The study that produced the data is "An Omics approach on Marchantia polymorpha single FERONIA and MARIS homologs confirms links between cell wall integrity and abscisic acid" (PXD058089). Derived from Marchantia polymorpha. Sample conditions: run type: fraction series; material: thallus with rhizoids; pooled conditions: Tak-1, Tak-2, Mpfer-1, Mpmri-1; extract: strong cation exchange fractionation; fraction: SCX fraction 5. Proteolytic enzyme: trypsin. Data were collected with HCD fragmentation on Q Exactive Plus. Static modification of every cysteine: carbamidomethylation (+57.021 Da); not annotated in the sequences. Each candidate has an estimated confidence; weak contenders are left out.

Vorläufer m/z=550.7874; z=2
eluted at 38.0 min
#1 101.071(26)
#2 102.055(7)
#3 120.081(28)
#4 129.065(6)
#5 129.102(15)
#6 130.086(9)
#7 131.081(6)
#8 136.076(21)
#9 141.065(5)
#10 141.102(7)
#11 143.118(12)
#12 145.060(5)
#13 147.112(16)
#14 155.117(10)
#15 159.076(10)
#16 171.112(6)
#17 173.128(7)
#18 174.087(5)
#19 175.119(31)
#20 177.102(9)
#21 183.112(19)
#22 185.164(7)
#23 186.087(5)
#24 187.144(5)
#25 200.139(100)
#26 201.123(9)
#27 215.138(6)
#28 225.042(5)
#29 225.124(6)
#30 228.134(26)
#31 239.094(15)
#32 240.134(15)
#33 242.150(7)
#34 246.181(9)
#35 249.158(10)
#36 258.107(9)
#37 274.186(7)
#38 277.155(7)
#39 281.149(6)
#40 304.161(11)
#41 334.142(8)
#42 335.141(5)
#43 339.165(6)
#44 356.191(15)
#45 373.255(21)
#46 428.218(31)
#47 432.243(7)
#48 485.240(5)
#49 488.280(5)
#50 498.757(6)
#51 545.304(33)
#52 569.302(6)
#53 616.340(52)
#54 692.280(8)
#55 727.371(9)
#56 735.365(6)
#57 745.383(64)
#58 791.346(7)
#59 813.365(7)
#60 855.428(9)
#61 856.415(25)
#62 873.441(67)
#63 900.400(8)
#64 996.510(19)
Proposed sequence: NLQEAGDVVR
Posterior probability: 0.99
Elemental formula: C45H77N15O17 | Theoretical neutral mass: 1099.5622 Da | Precursor mass error: -1.8 ppm | Explained intensity: 58% | Bonds covered: 8 of 9 | Protein: NAD(P)-binding domain-containing protein (AXG93_685s1050, A0A176WFE3) | Protein positions: 297-306 | Species: Marchantia polymorpha | Order not shown by the fragments: N1-L2
Explained peaks:
101.07	imm(Q)
102.06	imm(E)
129.07	int AG
175.12	y1
200.14	a2
228.13	b2
242.15	int LQ
258.11	int QE
274.19	y2
339.17	b3-NH3
356.19	b3
373.26	y3
428.22	y8-H2O^2
488.28	y4
545.30	y5
616.34	y6
727.37	y7-H2O
745.38	y7
855.43	y8-H2O
856.42	y8-NH3
873.44	y8